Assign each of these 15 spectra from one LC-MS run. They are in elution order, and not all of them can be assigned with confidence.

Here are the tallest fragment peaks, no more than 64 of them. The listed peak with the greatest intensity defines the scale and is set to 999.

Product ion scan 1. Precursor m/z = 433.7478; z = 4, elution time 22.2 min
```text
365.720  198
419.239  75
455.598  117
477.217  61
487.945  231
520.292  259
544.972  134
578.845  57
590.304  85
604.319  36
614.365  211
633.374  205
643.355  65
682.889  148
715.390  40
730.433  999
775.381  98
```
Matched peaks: y3+ +FPR (419.24); y4+ +T (520.29); y5+ +L (633.37); y6+ +P (730.43); y6++ (365.72); y10++ (578.85); y11++ +A (614.37); y12++ +H (682.89); y12+++ (455.60); y13+++ +P (487.95); y15+++ +GN (544.97); internal PHALGQ (604.32)
Top candidate: VGNPHALGQKPLTFPR
Chance of being right: 0.99
Next best: n/a
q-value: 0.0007

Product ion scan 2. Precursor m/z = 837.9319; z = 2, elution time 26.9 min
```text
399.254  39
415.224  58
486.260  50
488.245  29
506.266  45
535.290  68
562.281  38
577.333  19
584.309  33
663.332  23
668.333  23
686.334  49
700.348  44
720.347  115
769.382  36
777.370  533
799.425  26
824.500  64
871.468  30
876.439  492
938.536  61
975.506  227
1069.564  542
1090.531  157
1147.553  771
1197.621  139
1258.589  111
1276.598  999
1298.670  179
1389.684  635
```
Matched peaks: y4+ (562.28); y5+ +T (663.33); y6+ +G (720.35); y7+ +G (777.37); y8+ +V (876.44); y9+ +V (975.51); y10+ +D (1090.53); y11+ +G (1147.55); y12+ +E (1276.60); y13+ +I (1389.68); b7+ (700.35); b8+ +V (799.43); y12-H2O+ (1258.59); y13-H2O++ (686.33)
Top candidate: TAIIEGDVVGGTC(cam)VNR(me)
Chance of being right: 0.85
Next best: n/a
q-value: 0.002

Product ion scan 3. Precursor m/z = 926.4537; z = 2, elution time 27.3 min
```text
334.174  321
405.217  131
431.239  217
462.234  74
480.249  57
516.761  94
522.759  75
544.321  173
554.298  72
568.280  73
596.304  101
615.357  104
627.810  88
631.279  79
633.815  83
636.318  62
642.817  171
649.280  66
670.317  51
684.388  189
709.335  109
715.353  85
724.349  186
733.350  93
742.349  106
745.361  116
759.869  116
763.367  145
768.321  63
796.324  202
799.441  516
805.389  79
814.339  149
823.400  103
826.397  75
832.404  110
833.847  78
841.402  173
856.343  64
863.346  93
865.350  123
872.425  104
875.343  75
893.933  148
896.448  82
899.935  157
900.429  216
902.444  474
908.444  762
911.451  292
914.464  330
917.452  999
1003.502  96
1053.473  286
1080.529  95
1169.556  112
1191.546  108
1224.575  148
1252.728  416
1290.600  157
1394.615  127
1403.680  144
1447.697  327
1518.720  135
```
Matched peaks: y3+ +QQR (431.24); y4+ +I (544.32); y5+ +A (615.36); y7+ +PS (799.44); y9+ +E(al)K (1080.53); y11++ +GF (642.82); y12+ +Y (1447.70); y12++ (724.35); y13+ +A (1518.72); y13++ (759.87); y14++ +Y (841.40); b3+ +GIY (334.17); b4+ +A (405.22); b5+ +Y (568.28); b9+ (1053.47); y6-H2O+ (684.39); y11-H2O++ (633.82); y12-H2O++ (715.35); y14-H2O++ (832.40); b13-H2O+ (1403.68); prec-H2O++ (917.45)
Top candidate: GIYAYGFEKPSAIQQR with an aluminium ion in place of three protons (+23.958 Da); the site is not settled
Chance of being right: 0.90
Next best: n/a

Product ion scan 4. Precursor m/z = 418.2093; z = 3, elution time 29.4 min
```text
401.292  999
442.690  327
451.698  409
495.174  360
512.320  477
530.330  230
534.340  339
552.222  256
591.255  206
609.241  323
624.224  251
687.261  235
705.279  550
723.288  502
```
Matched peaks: y3+ +IIR (401.29); y4+ +E (530.33); b5+ (552.22); b6+ +G (609.24); b7+ +N (723.29); y4-H2O+ (512.32); b7-H2O+ (705.28)
Top candidate: DLAVEGNEIIR + an aluminium ion in place of three protons (+23.958 Da) (site open)
Chance of being right: 0.40
Next best: n/a

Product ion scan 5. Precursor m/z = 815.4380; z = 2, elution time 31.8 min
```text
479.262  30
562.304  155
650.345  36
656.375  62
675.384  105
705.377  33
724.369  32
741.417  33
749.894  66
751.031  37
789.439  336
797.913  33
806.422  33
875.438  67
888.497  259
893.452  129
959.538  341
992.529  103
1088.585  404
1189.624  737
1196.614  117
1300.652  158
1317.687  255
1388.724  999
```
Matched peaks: y5+ (562.30); y6+ +L (675.38); y7+ +N (789.44); y8+ +V (888.50); y9+ +A (959.54); y10+ +E (1088.59); y11+ +T (1189.62); y12+ +Q (1317.69); y13+ +A (1388.72); y12-NH3+ (1300.65); y12-H2O++ (650.35); y14-H2O++ (749.89); b7-H2O+ (724.37); prec-H2O++ (806.42)
Top candidate: LQAQTEAVNLLC(pam)GAK
Chance of being right: 0.70
Next best: n/a

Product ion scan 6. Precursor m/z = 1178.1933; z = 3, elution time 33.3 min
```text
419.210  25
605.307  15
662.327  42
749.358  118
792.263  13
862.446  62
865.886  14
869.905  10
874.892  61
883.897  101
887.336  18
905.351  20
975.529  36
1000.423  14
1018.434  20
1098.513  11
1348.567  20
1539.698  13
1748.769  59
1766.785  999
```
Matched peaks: b16+ (1766.79); b16++ (883.90); b16-H2O+ (1748.77); b16-H2O++ (874.89)
Top candidate: SFPDTDSSFSYFKSVAGNLNLVHTTETC(cam)NYM
Chance of being right: 0.35
Next best: n/a

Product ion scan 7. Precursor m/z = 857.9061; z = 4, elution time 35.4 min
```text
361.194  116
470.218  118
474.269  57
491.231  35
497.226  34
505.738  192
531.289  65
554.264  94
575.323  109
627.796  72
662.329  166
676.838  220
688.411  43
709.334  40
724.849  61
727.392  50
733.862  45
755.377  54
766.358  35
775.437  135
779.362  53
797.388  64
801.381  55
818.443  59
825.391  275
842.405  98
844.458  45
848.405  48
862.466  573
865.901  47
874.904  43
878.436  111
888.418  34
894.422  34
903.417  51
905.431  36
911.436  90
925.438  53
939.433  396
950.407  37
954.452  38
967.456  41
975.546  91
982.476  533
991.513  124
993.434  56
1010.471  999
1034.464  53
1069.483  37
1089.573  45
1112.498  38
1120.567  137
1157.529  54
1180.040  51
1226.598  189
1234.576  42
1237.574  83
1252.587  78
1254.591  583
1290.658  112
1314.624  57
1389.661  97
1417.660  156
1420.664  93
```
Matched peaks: no ion series assigned
Top candidate: no reliable match

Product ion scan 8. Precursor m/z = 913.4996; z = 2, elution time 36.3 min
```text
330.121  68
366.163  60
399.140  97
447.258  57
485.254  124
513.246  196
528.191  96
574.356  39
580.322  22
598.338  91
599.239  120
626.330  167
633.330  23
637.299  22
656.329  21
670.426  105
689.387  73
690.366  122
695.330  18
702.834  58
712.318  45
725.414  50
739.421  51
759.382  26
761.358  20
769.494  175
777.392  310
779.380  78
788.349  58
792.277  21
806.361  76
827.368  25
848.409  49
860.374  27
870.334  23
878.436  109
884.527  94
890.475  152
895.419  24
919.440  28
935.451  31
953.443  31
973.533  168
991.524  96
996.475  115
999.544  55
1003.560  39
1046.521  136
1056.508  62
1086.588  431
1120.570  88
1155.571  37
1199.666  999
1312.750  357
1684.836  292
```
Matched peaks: y6+ (670.43); y7+ +V (769.49); y8+ +D (884.53); y9+ +D (999.54); y10+ +S (1086.59); y11+ +L (1199.67); y12+ +I (1312.75); y13++ +H (725.41); b4+ (513.25); b5+ +I (626.33); b6+ +L (739.42); b9+ +SDD (1056.51); b10+ +V (1155.57); a4+ (485.25); a5+ (598.34)
Top candidate: FIDHILSDDVPLVVSR with an M+1 precursor
Chance of being right: 0.99
Next best: n/a
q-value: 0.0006

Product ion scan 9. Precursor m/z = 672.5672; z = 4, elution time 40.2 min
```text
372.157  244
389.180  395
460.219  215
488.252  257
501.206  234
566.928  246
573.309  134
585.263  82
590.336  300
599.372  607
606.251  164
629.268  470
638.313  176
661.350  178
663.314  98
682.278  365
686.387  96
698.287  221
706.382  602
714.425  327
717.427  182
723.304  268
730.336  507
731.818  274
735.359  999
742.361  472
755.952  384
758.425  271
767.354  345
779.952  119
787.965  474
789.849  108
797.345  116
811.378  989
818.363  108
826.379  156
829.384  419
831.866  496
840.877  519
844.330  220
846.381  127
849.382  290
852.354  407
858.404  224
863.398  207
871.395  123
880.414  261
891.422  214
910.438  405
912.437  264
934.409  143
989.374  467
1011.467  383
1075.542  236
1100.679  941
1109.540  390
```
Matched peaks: y6+ (638.31); y7+ +P (735.36); y9+ +FE (1011.47); y15++ (831.87); y16++ +P (880.41); b4+ (501.21); b5+ +Q (629.27); b6+ +L (742.36); b7+ +S (829.38); b16++ (912.44); y8-H2O+ (846.38); y16-H2O++ (871.40); b7-H2O+ (811.38); b8-H2O+ (910.44)
Top candidate: AYHEQLSVPEITNAVFEPASMMAK plus an aluminium ion in place of three protons (+23.958 Da), site not determined
Chance of being right: 0.40
Next best: n/a

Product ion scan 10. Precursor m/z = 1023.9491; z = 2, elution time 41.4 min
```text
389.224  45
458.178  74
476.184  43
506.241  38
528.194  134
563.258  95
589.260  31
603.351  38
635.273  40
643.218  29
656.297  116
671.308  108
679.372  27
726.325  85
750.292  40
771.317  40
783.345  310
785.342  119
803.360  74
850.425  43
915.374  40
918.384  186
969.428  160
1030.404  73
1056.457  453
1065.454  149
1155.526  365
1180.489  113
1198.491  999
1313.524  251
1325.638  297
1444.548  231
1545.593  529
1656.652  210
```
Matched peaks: y5+ (671.31); y7+ +ED (915.37); y8+ +D (1030.40); y10+ +PA (1198.49); y11+ +D (1313.52); y12+ +M (1444.55); y13+ +T (1545.59); b5+ (603.35); y10-H2O+ (1180.49); y14-NH3+ (1656.65); internal QTMD (476.18); internal PADED (528.19)
Top candidate: LFIQTMDPADEDKFDFD
Chance of being right: 0.90
Next best: n/a
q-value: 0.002

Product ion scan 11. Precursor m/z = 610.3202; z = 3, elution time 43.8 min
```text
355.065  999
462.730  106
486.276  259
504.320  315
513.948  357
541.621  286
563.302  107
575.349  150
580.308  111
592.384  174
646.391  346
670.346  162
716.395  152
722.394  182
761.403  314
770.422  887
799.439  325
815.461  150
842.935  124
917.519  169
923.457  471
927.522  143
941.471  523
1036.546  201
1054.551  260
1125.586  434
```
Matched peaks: y4+ (504.32); y5+ +A (575.35); y6+ +A (646.39); y9+ +GD(al)V (941.47); y10+ +I (1054.55); y11+ +A (1125.59); y11++ (563.30); y15++ (770.42); y15+++ (513.95); y9-H2O+ (923.46); y9-NH3++ (462.73); y10-H2O+ (1036.55); y15-H2O++ (761.40)
Top candidate: TSTPGIFAIGDVAAFPLK plus an aluminium ion in place of three protons (+23.958 Da), site not determined
Chance of being right: 0.40
Next best: n/a

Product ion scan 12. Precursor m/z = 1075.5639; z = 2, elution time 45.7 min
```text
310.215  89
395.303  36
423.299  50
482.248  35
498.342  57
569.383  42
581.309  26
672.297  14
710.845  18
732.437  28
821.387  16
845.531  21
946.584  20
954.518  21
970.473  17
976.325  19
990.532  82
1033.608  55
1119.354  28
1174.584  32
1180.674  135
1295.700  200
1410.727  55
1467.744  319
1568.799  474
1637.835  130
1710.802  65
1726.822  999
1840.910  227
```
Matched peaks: y4+ (498.34); y5+ +A (569.38); y6+ +Y (732.44); y7+ +L (845.53); y8+ +T (946.58); y9+ +S (1033.61); y10+ +F (1180.67); y11+ +D (1295.70); y16+ (1840.91); b3+ +VPI (310.22); b4+ +I (423.30); b9+ (970.47); y15-NH3+ (1710.80); a4+ (395.30)
Top candidate: VPIIC(cam)TGNDFSTLYAPLIR
Chance of being right: 0.90
Next best: n/a
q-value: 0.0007

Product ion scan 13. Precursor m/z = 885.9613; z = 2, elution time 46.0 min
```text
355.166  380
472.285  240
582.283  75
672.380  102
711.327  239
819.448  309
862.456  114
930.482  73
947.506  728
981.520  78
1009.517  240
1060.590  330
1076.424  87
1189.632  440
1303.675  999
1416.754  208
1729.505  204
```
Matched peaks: y6+ (672.38); y7+ +F (819.45); y8+ +Q (947.51); y9+ +I (1060.59); y10+ +E (1189.63); y11+ +N (1303.68); y12+ +L (1416.75); b6+ (582.28); b7+ +E (711.33); y8-NH3+ (930.48)
Top candidate: SN(-nh3)GLLNEIQFNNLVGR
Chance of being right: 0.35
Next best: n/a

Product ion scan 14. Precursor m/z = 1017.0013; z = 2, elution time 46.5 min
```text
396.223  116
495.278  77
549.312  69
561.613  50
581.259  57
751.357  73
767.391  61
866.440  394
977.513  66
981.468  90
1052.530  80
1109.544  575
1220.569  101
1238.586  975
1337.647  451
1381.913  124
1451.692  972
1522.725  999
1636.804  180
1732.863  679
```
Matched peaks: y4+ (549.31); y5+ +W(diox) (767.39); y6+ +V (866.44); y9+ +GAD (1109.54); y10+ +E (1238.59); y11+ +V (1337.65); y12+ +N (1451.69); y13+ +A (1522.73); y15+ +PL (1732.86); b9+ (981.47); b10+ +A (1052.53); y10-H2O+ (1220.57); internal NPLA (396.22)
Top candidate: WNPLANVEGADVW(diox)NFLR
Chance of being right: 0.90
Next best: n/a
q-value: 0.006

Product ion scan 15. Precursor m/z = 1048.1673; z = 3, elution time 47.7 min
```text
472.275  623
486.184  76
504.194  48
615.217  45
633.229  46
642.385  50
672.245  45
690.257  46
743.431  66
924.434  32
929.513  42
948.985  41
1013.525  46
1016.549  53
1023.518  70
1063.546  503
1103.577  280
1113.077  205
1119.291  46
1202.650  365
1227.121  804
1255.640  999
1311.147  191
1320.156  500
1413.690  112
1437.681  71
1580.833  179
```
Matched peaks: y4+ (472.28); y6+ +GI (642.39); y7+ +T (743.43); y8+ +W (929.51); y9+ +S (1016.55); y10+ +S (1103.58); y11+ +V (1202.65); y14+ +QHI (1580.83); y19++ (1063.55); y20++ +V (1113.08); y22++ +PM (1227.12); y23++ +G (1255.64); y24++ +E (1320.16); b5+ (504.19); b6+ +E (633.23); b7+ +G (690.26); y24-H2O++ (1311.15); b5-H2O+ (486.18); b6-H2O+ (615.22); b7-H2O+ (672.25)
Top candidate: SETGEEGPMVTESDIQHIVSSWTGIPVEK
Chance of being right: 0.90
Next best: n/a
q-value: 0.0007
Protein's organism: Arabidopsis thaliana

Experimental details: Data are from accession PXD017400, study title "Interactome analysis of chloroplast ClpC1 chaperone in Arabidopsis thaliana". Biological source: Arabidopsis thaliana. The sample: material: rosette leaf, StrepTactin affinity eluate. Digestion: trypsin. The instrument was Q Exactive.